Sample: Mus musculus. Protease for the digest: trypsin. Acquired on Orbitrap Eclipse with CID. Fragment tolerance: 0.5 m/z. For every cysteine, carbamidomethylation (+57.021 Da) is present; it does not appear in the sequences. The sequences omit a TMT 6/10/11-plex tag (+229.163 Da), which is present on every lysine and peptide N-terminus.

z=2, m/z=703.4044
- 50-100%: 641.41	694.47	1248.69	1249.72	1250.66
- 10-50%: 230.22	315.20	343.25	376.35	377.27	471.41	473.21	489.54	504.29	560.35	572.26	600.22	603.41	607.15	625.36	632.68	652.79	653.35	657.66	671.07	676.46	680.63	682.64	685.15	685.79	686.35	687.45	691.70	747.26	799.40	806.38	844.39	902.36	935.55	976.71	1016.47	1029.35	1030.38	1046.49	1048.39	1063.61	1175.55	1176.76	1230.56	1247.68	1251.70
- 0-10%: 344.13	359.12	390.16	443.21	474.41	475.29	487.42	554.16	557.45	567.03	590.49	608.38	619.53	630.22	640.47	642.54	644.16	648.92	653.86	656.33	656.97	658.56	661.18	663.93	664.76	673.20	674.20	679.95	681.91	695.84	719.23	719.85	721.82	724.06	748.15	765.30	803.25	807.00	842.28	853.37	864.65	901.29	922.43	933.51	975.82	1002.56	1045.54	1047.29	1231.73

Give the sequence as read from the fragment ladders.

The neutral mass of the precursor (m/z 703.4044, 2+) is 1404.794 Da.

y series (read from the C-terminus; start 19.018, water plus a proton):
y1 376.35: +357.33 = K(+229.16)
y2 504.29: +127.94 = Q
y4 719.23: +214.94 = a mass that would fit N + T, or Q + S
y5 806.38: +87.15 = S
y6 935.55: +129.17 = E
y7 1063.61: +128.06 = Q
From the last y ion to the intact peptide (MH+): 342.19 = L/I with the terminal +229.16

b ions read from the N-terminal end; the starting point is a proton (1.007):
b1 343.25: +342.24 = L/I with the terminal +229.16
b2 471.41: +128.16 = Q
b3 600.22: +128.81 = E
b 902.36: +302.14 = unidentified residues
b 1030.38: +128.02 = Q
The gap from the last b ion to the whole peptide (MH+, less water) is 357.41, which corresponds to K(+229.16)

The steps fix LQES(214.94 Da)QK, where a mass stands for residues that they leave open. L stands for leucine or isoleucine, which have the same mass.

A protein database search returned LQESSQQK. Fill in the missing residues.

The gap of 214.94 is SQ, calculated 215.091.
Its calculated mass is 1404.798 Da, and the precursor gives 1404.794.

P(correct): 0.99
What each peak is:
a1 315.20
b1 343.25
y1-NH3 359.12
y1 376.35
y1 isotope 377.27
a2 443.21
b2 471.41
y2 504.29
a3 572.26
b3 600.22
prec-H2O++ 694.47
y4 719.23
y5 806.38
b6 902.36
y6 935.55
b7 1030.38
y7-H2O 1045.54
y7-NH3 1046.49
y7 1063.61